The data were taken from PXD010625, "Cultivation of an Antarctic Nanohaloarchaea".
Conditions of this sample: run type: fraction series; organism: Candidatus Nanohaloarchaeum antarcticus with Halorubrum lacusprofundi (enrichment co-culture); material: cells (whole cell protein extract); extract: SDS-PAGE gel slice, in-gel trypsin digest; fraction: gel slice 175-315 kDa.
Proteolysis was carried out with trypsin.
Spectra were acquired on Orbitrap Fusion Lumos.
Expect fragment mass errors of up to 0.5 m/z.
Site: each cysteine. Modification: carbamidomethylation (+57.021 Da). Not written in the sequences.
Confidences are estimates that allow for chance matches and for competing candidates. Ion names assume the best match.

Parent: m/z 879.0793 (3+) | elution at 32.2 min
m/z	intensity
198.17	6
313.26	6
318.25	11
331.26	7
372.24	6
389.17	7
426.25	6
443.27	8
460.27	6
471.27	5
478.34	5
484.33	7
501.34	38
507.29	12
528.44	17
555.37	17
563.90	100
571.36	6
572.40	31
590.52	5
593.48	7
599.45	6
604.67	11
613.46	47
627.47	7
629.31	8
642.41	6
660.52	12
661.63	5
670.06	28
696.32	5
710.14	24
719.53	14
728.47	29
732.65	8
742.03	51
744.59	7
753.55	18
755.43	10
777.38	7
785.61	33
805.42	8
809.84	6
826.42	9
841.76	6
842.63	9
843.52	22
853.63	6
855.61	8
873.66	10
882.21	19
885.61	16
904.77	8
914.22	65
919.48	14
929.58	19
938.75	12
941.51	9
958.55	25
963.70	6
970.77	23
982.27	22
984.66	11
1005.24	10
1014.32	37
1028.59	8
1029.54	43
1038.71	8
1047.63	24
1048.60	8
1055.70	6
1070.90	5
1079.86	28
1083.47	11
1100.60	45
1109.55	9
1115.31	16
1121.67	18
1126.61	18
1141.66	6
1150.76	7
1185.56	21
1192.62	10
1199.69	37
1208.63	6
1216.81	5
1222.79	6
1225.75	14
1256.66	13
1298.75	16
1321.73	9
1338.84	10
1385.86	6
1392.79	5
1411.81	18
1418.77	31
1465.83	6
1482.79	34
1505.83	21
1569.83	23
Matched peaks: 805.42 y7, 919.48 y8 +N, 1185.56 y10 +HE, 593.48 y10 2+, 1256.66 y11 +A, 1385.86 y12 +E, 1482.79 y13 +P, 742.03 y13 2+, 1569.83 y14 +S, 785.61 y14 2+, 885.61 y16 2+ +SL, 914.22 y17 2+ +G, 970.77 y18 2+ +L, 1014.32 y19 2+ +S, 1079.86 y20 2+ +M, 1115.31 y21 2+ +A, 1150.76 y22 2+ +A, 478.34 b5, 696.32 b7 +MS, 1465.83 y13-NH3, 1005.24 y19-H2O 2+, 1141.66 y22-H2O 2+, 318.25 b3-H2O, 389.17 b4-H2O
Candidates, best first:
1) FSTAAMSLGSLSPEAHENNSIAMNR 45%
2) FSTAAMSLGSISPEAHENNAIAM[Oxidation]NR 45%
The fragments do not clearly separate these candidates.
Neutral mass: 2634.216 Da